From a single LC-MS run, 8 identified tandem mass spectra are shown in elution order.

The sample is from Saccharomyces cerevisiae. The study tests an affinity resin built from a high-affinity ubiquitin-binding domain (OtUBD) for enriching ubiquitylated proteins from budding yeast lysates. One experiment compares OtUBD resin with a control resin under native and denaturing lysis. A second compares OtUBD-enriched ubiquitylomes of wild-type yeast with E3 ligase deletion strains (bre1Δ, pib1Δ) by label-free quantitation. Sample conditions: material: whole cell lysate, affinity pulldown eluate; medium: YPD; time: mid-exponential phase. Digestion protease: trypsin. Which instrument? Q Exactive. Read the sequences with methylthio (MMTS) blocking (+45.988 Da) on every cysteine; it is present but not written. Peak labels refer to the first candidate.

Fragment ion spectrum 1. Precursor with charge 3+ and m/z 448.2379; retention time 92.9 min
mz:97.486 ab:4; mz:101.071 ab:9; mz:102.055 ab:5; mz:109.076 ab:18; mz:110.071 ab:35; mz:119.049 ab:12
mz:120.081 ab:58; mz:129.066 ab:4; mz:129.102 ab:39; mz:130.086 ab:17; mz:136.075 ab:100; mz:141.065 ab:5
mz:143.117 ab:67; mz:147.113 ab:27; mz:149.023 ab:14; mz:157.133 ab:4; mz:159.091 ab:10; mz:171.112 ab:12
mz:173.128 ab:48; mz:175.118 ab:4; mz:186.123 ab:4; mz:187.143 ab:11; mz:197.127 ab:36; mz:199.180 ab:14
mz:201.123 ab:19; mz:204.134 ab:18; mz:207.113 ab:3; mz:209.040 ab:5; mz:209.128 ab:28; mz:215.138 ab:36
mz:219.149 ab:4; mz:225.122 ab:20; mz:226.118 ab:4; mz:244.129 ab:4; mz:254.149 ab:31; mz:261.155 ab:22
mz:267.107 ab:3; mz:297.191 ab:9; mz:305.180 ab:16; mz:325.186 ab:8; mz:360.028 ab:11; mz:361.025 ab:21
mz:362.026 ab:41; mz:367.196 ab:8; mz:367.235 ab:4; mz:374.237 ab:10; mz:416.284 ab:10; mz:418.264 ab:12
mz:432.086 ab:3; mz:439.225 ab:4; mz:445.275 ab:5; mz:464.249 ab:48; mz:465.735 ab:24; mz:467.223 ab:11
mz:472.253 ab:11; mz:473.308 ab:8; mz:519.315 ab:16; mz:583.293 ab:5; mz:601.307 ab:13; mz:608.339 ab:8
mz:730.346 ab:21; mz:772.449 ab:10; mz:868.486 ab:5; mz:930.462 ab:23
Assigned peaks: 136.075 = imm(Y), 464.249 = y4, 129.102 = y1-H2O, 215.138 = a2, 110.071 = imm(H), 147.113 = y1, 465.735 = y8²⁺, 930.462 = y8, 730.346 = y6, 225.122 = b2-H2O, 204.134 = y2, 130.086 = y1-NH3, 601.307 = y5, 467.223 = int SLEH, 367.196 = y3, 102.055 = a1, 186.123 = y2-H2O
Shortlist:
#1 ELGISLEHPYGK (confident)
Formula: C61H95N15O19; Mass error: -0.7 ppm; Bonds covered: 7 of 11; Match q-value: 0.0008; Order taken from the database: E1-I4, S5-L6

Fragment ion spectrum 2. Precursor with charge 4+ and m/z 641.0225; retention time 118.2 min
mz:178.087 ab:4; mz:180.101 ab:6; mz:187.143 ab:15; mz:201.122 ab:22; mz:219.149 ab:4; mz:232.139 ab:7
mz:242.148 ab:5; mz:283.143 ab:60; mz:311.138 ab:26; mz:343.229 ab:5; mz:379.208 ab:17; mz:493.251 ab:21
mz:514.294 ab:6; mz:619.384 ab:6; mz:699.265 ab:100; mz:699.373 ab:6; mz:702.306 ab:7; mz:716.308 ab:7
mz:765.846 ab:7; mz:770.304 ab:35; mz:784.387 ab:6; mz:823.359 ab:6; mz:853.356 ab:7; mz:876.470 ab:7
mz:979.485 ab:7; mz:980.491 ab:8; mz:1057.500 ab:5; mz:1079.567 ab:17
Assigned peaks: 699.265 = y6, 283.143 = a2, 770.304 = y7, 311.138 = b2, 493.251 = y4, 379.208 = y3, 765.846 = b12²⁺, 232.139 = y2, 716.308 = b11²⁺
Shortlist:
#1 YFYSEKDHDFVVNM(ox)AGCNFGR (probable)
Formula: C113H157N29O34S3; Mass error: -0.0 ppm; Bonds covered: 8 of 20; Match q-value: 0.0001; Order taken from the database: Y1-F2, Y3-V11, N13-M14, G16-C17, G20-R21

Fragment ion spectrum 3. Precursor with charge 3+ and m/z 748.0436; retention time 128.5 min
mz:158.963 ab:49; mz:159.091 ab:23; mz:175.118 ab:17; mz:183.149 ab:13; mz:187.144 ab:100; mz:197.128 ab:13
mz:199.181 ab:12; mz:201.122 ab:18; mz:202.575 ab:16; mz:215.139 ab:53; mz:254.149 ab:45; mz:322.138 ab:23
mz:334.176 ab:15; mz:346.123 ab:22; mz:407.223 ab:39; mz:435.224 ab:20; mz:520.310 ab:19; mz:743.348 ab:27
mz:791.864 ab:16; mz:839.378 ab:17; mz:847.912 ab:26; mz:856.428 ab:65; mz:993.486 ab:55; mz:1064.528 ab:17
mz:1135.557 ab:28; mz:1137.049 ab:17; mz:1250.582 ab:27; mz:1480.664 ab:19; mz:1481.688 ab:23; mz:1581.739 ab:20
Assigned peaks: 187.144 = a2, 856.428 = y6, 993.486 = y7, 215.139 = b2, 254.149 = b3-H2O, 1135.557 = y9, 743.348 = y5, 1250.582 = y10, 847.912 = y14²⁺, 322.138 = int TGY, 346.123 = int TED, 1581.739 = y13, 435.224 = b4, 1480.664 = y12, 175.118 = y1, 1064.528 = y8, 334.176 = int GYI, 197.128 = b2-H2O
Shortlist:
#1 LTGYILTTEDAAHLYNQYR (confident)
Formula: C101H152N26O32; Mass error: +1.1 ppm; Bonds covered: 12 of 18; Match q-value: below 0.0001; Order taken from the database: L1-T2, G3-Y4, T8-E9, Y15-Y18

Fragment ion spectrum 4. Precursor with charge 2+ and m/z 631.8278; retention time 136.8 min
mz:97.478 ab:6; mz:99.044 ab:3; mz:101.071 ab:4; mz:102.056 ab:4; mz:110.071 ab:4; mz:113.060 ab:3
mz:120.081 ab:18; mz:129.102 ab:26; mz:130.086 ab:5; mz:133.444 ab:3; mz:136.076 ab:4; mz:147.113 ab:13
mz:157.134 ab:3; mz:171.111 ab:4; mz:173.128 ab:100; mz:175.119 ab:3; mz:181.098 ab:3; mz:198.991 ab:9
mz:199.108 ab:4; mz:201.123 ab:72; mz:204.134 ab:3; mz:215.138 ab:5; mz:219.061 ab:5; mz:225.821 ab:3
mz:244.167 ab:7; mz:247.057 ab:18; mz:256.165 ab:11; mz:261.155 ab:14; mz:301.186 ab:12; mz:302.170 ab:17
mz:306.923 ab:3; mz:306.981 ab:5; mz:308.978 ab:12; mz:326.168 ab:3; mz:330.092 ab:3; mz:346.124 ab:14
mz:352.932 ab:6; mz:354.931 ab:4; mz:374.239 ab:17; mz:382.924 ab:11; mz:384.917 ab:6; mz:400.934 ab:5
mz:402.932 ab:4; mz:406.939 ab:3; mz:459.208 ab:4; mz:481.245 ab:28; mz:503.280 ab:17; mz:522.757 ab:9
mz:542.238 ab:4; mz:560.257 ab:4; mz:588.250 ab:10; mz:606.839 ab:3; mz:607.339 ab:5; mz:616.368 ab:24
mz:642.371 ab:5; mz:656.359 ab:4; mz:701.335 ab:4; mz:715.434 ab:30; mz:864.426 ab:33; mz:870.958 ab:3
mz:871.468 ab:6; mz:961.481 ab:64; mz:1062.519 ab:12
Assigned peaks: 173.128 = a2, 201.123 = b2, 961.481 = y9, 864.426 = y8, 715.434 = y7, 481.245 = y9²⁺, 129.102 = y1-H2O, 616.368 = y6, 247.057 = int PC, 503.280 = y5, 374.239 = y4, 302.170 = b3, 261.155 = y3, 346.124 = int PCV, 147.113 = y1, 588.250 = int PCVLE, 130.086 = y1-NH3, 219.061 = int PC-CO, 215.138 = int LT, 701.335 = int PCVLEL, 102.056 = imm(E), 199.108 = int TP, 459.208 = int PCVL, 171.111 = int LG, 204.134 = y2, 181.098 = int TP-H2O
Shortlist:
#1 SLTPCVLELGGK (confident)
Formula: C54H95N13O17S2; Mass error: +0.0 ppm; Bonds covered: 10 of 11; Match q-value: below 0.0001; Order taken from the database: S1-L2

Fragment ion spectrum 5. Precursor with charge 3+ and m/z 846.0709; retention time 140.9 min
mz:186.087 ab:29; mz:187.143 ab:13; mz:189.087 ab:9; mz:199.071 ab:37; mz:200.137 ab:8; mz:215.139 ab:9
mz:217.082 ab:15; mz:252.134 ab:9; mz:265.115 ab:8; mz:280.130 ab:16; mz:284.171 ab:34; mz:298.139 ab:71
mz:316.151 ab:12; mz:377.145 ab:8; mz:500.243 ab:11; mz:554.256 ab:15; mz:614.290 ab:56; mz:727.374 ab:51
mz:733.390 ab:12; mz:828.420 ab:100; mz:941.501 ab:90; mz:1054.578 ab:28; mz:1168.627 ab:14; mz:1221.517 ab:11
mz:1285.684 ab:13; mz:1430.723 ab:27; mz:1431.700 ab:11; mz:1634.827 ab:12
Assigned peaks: 828.420 = y7, 941.501 = y8, 298.139 = b3-H2O, 614.290 = y5, 727.374 = y6, 199.071 = b2-H2O, 284.171 = y2, 186.087 = int AN, 1054.578 = y9, 1430.723 = y12, 554.256 = b6-H2O, 217.082 = b2, 1168.627 = y10, 187.143 = int LT-CO, 1634.827 = y14, 316.151 = b3, 1221.517 = b12, 500.243 = y4, 215.139 = int LT, 189.087 = a2, 377.145 = int DFN
Shortlist:
#1 ESVANANTDGFDFNLLTINSEHK (confident)
Formula: C109H166N30O40; Mass error: +1.2 ppm; Bonds covered: 13 of 22; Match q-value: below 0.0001; Order taken from the database: E1-S2, A4-D9, G10-F11, S20-E21, H22-K23

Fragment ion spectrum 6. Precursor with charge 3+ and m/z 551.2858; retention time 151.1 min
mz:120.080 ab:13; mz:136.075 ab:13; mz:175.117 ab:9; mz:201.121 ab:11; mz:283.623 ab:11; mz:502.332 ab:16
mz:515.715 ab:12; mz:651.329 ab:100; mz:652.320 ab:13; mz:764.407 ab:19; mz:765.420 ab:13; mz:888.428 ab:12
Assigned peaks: 651.329 = y5, 764.407 = y6, 502.332 = y4, 888.428 = b8, 201.121 = int SL, 175.117 = y1
Shortlist:
#1 EKEETASLLCTLIR (probable)
Formula: C69H122N18O24S2; Mass error: +2.1 ppm; Bonds covered: 4 of 13; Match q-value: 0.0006; Order taken from the database: E1-L8, T11-I13

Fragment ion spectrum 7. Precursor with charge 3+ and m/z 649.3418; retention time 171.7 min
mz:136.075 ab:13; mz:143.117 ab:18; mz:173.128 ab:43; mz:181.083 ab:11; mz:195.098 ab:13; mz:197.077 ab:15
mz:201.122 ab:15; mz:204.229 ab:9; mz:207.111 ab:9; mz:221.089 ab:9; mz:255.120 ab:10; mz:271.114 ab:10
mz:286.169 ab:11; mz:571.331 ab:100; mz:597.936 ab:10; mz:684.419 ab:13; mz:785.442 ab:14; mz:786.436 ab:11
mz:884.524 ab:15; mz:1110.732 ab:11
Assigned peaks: 571.331 = y4, 173.128 = a2, 201.122 = b2, 884.524 = y7, 684.419 = y5, 286.169 = y4²⁺
Shortlist:
#1 SLEWDNLGFSLLPWIR (probable)
Formula: C93H136N22O24; Mass error: -3.2 ppm; Bonds covered: 4 of 15; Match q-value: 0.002; Order taken from the database: S1-L2, E3-F9, S10-L11, P13-R16

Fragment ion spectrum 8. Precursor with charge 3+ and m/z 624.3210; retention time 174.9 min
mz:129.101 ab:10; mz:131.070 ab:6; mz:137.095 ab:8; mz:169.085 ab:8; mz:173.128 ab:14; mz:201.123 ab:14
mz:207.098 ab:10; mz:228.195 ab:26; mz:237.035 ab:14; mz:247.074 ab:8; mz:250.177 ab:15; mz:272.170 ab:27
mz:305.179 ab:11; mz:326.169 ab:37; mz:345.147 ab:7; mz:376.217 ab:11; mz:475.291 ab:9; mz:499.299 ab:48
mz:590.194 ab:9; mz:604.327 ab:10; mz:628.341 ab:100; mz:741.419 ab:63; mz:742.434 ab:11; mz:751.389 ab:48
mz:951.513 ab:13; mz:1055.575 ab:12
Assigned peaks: 628.341 = y5, 741.419 = y6, 499.299 = y4, 326.169 = int PLD, 272.170 = y2, 173.128 = int IS-CO, 201.123 = int IS, 237.035 = a2, 951.513 = y8-NH3, 1055.575 = y9, 590.194 = b5
Shortlist:
#1 DCPLDIISNLLELNPR (probable)
Formula: C80H135N21O26S2; Mass error: +4.4 ppm; Bonds covered: 6 of 15; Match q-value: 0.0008; Order taken from the database: D1-D5, S8-L10, L13-N14, P15-R16